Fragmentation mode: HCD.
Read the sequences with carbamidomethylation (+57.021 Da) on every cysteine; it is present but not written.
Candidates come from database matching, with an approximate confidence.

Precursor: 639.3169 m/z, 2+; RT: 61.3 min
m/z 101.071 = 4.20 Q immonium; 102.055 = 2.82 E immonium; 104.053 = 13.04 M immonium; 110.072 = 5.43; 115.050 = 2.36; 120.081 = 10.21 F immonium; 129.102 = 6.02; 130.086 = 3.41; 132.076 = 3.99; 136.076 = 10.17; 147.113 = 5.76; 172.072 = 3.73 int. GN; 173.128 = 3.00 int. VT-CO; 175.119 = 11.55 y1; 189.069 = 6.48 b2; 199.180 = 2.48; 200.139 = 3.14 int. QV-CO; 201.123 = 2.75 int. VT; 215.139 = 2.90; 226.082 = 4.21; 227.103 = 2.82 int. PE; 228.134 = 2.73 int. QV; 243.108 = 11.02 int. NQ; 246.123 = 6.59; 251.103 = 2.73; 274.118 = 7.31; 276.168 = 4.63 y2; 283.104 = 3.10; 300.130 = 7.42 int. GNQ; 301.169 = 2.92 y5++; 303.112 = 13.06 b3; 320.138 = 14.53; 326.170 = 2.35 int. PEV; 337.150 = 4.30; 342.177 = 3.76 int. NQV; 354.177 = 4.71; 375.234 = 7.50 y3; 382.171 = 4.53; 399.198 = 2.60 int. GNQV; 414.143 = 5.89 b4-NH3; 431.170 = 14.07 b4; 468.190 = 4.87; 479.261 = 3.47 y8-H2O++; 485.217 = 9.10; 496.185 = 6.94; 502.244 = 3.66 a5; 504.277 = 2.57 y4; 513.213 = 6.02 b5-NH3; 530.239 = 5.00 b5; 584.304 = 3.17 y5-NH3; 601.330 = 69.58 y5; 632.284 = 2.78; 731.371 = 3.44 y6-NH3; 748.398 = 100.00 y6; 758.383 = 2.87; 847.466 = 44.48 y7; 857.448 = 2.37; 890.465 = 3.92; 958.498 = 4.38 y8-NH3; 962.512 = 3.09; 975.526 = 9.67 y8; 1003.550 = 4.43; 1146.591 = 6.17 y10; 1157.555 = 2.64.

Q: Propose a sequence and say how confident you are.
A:
  MGNQVFPEVTR (very high, 99%)

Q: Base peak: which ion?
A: The ion observed at m/z 748.398 is y6. It represents the last 6 residues (FPEVTR), charge 1+.

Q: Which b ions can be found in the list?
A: b2, b3, b4 and b5.

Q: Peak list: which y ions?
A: y1, y2, y3, y4, y5, y6, y7, y8 and y10.